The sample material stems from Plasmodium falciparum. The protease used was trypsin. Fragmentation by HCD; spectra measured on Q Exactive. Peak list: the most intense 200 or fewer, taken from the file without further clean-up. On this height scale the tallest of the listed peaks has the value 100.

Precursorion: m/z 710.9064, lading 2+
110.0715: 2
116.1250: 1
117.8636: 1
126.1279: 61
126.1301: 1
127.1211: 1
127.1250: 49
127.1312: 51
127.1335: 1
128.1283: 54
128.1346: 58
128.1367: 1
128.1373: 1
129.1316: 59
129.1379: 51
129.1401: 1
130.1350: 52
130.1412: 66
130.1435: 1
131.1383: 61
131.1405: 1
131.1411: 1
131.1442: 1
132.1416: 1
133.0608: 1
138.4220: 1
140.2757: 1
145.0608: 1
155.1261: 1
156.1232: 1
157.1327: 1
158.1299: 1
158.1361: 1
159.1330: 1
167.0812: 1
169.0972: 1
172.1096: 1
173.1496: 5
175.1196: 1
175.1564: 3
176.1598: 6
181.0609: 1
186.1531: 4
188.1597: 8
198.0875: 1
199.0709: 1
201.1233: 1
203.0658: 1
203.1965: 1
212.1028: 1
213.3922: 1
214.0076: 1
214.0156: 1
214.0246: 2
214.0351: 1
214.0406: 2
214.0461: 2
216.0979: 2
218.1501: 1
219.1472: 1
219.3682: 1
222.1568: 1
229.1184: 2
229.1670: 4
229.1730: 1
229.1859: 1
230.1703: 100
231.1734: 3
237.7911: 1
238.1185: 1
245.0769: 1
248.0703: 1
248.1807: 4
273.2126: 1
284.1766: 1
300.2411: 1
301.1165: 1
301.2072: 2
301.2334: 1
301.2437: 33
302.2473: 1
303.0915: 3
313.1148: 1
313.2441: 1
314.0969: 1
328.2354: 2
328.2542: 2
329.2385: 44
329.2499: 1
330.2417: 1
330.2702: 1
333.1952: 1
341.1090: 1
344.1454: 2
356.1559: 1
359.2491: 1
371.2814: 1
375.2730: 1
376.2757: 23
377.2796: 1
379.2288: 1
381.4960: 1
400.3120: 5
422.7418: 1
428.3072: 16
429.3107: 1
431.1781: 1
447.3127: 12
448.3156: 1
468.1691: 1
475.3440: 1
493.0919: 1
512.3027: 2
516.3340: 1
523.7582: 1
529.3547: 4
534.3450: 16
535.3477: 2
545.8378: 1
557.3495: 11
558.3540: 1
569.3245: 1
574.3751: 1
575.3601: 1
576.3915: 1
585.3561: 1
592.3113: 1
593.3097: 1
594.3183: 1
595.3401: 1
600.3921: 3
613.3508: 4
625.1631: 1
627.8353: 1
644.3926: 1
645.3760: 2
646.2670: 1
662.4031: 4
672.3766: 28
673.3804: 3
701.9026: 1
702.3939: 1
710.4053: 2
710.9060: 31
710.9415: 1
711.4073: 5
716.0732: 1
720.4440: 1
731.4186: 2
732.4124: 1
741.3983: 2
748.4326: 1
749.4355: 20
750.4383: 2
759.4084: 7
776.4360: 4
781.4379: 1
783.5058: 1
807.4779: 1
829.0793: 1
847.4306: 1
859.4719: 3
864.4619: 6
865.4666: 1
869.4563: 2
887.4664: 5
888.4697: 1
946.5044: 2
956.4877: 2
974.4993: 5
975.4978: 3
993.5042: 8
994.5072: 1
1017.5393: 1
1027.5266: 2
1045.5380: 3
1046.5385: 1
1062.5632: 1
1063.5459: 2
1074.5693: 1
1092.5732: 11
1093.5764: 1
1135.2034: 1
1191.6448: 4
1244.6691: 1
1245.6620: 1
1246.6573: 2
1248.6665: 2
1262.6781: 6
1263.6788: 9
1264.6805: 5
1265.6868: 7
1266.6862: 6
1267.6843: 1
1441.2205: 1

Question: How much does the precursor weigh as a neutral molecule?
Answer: 1419.798 Da, calculated as (m/z − 1.00728) × 2.

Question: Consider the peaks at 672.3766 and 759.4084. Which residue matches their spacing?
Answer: It works out to 87.0318, which fits serine (S) (residue mass 87.0320).

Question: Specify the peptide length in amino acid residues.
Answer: The peptide is 9 residues long.

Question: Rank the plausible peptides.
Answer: [TMT6plex]-VVEDSQSAK[TMT6plex]
Est. probability: 0.99

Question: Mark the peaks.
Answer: 376.28 is y(1); 447.31 is y(2); 534.35 is y(3); 662.40 is y(4); 749.44 is y(5); 864.46 is y(6); 993.50 is y(7); 1092.57 is y(8); 329.24 is b(1); 428.31 is b(2); 557.35 is b(3); 672.38 is b(4); 759.41 is b(5); 887.47 is b(6); 974.50 is b(7); 1045.54 is b(8); 359.25 is y(1)-NH3; 516.33 is y(3)-H2O; 644.39 is y(4)-H2O; 645.38 is y(4)-NH3; 731.42 is y(5)-H2O; 732.41 is y(5)-NH3; 847.43 is y(6)-NH3; 1074.57 is y(8)-H2O; 741.40 is b(5)-H2O; 869.46 is b(6)-H2O; 956.49 is b(7)-H2O; 1027.53 is b(8)-H2O; 301.24 is a(1); 400.31 is a(2); 529.35 is a(3); 859.47 is a(6); 946.50 is a(7); 1017.54 is a(8); 701.90 is precursor-H2O^2+; 702.39 is precursor-NH3^2+; 710.91 is precursor^2+; 198.09 is int(SQ-H2O); 201.12 is int(VE-CO); 203.07 is int(DS); 216.10 is int(SQ); 229.12 is int(VE); 245.08 is int(ED); 344.15 is int(VED); 431.18 is int(VEDS); 230.17 is intact tag; 126.13 is reporter; 126.13 is reporter; 127.12 is reporter; 127.13 is reporter; 127.13 is reporter; 127.13 is reporter; 128.13 is reporter; 128.13 is reporter; 128.14 is reporter; 128.14 is reporter; 129.13 is reporter; 129.14 is reporter; 129.14 is reporter; 130.14 is reporter; 130.14 is reporter; 130.14 is reporter; 131.14 is reporter; 131.14 is reporter; 131.14 is reporter; 131.14 is reporter; 231.17 is intact tag iso1; 302.25 is a(1) iso1; 330.24 is b(1) iso1; 377.28 is y(1) iso1; 429.31 is b(2) iso1; 448.32 is y(2) iso1; 535.35 is y(3) iso1; 558.35 is b(3) iso1; 673.38 is b(4) iso1; 711.41 is precursor^2+ iso1; 750.44 is y(5) iso1; 865.47 is y(6) iso1; 888.47 is b(6) iso1; 975.50 is b(7) iso1; 994.51 is y(7) iso1; 1046.54 is b(8) iso1; 1093.58 is y(8) iso1

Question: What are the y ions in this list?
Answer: y1, y2, y3, y4, y5, y6, y7 and y8.

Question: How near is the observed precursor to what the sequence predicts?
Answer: A theoretical m/z of 710.9060 puts the error at +0.5 ppm.

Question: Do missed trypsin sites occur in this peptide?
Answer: Count: 0.

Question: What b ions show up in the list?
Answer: b1, b2, b3, b4, b5, b6, b7 and b8.